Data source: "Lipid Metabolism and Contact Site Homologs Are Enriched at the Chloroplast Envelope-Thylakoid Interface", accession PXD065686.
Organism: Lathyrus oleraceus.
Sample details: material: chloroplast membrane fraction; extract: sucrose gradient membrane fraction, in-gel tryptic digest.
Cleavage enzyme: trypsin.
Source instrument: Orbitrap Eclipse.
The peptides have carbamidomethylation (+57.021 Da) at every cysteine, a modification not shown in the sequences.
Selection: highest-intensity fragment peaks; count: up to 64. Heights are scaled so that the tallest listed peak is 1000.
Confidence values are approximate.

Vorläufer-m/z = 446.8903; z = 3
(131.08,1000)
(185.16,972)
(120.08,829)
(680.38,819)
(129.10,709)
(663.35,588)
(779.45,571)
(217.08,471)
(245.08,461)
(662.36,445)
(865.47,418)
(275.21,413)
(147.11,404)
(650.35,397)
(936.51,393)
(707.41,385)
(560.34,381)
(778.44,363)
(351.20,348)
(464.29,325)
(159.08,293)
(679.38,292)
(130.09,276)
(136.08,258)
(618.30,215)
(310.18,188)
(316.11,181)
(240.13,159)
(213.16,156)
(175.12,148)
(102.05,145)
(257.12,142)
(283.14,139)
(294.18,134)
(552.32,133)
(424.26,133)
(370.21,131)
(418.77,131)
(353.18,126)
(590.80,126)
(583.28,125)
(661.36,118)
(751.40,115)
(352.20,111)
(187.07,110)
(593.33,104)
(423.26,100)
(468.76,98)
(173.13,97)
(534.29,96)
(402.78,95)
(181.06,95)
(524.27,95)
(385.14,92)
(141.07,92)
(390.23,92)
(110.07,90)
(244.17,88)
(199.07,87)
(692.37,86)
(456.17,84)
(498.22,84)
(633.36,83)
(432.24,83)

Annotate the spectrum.
102.05 imm E; 120.08 imm F; 129.10 y1-18; 130.09 y1-17; 131.08 a2; 141.07 b2-18; 147.11 y1; 159.08 b2; 275.21 y2; 316.11 int ADE; 385.14 b4-18; 390.23 y3; 456.17 b5-18; 468.76 y9^2; 524.27 y10-18^2; 560.34 y5; 590.80 y11^2; 707.41 y6; 778.44 y7; 865.47 y8; 936.51 y9

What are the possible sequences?
1. SADEASAFIGDKK (0.99)
Probably co-isolated: EKEEATGELGFK [z=3] - 294.18 y2; 351.20 y3; 464.29 y4; 593.33 y5; 650.35 y6; 751.40 y7